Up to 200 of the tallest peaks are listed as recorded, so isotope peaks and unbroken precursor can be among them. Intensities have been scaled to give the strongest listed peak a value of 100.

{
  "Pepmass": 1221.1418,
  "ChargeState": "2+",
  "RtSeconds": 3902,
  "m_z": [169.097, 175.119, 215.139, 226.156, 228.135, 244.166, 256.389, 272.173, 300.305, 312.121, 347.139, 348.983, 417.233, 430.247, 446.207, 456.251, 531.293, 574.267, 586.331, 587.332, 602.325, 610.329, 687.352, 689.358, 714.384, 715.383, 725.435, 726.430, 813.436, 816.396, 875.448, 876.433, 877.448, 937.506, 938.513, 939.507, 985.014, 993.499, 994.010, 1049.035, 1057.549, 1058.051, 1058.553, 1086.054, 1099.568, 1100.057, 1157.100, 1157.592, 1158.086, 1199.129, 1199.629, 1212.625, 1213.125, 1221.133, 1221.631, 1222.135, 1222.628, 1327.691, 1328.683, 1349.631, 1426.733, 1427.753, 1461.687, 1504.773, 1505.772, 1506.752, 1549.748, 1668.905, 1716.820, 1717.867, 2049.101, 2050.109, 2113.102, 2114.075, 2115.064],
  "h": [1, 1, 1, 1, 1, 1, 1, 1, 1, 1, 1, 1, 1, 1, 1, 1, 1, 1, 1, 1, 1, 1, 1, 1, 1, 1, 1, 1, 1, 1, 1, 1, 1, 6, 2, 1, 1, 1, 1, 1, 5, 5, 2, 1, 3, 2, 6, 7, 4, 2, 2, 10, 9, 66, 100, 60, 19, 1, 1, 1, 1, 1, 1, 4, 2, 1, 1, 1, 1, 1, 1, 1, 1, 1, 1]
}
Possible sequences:
  IVDQIRPDRQTLMWSATWPK (confidence 0.99)
Mods: none; Chemical formula: C110H173N31O30S; Observed mass: 2440.269 Da; Stretches of unproven order: I1-D3, I5-R6, P7-D8, R9-M13, P19-K20
Explained peaks: int TL 215.139, y2-H2O 226.156, y2 244.166, y3 430.247, b4 456.251, y4 531.293, y5 602.325, y6 689.358, b6 725.435, y7 875.448, b8 937.506, b8 13C 938.513, y16-NH3 2+ 985.014, y17-NH3 2+ 1049.035, y17 2+ 1057.549, y17 2+ 13C 1058.051, y17 2+ 13C2 1058.553, b18 2+ 1099.568, p-NH3 2+ 1212.625, p-NH3 2+ 13C 1213.125, y12 1504.773, y12 13C 1505.772, y14 1716.820, y17 2114.075, y17 13C 2115.064

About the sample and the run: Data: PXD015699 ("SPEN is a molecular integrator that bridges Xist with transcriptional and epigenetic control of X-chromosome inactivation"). The sample is from Mus musculus. Digestion: trypsin. Instrument used: Q Exactive HF-X. Fragmentation used: HCD.